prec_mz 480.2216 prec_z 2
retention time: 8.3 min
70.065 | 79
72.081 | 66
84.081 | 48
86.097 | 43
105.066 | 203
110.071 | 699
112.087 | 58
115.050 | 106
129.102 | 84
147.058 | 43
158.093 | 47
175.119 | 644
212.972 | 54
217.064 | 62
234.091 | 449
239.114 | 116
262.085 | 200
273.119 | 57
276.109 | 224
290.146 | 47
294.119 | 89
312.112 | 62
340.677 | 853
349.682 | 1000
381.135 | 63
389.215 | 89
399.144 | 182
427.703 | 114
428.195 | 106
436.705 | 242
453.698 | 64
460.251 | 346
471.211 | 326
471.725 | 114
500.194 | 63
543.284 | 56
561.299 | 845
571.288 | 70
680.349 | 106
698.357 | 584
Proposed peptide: SC(+71.04)HTAVDR
Posterior probability: 0.99
Mods: propionamide on C2
Molecular formula: C37H62N14O14S
Calculated monoisotopic mass: 958.4291 Da
Cleavages seen: 7 of 7
Precursor neutral mass: 958.429 Da
Identified fragments: Imm-V at 72.081; Imm-H at 110.071; Imm-R-NH3 at 112.087; y1-NH3+ at 158.093; y1+ at 175.119; a2+ at 234.091; internal HT at 239.114; b2+ at 262.085; y2-NH3+ at 273.119; y2+ at 290.146; internal C(+71.04)H at 312.112; y6-H2O++ at 340.677; y6++ at 349.682; b3-H2O+ at 381.135; y3+ at 389.215; b3+ at 399.144; y7-H2O++ at 427.703; y7-NH3++ at 428.195; y7++ at 436.705; y4+ at 460.251; p-H2O++ at 471.211; b4+ at 500.194; y5-H2O+ at 543.284; y5+ at 561.299; y6-H2O+ at 680.349; y6+ at 698.357

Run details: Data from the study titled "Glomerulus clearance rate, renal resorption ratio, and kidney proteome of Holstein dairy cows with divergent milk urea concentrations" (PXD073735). Sample from Bos taurus. Recorded for this sample: strain: German Holstein; material: kidney cortex and medulla; medium: total mixed ration, 15% crude protein. Enzyme used for proteolysis: trypsin. Instrument | Q Exactive HF.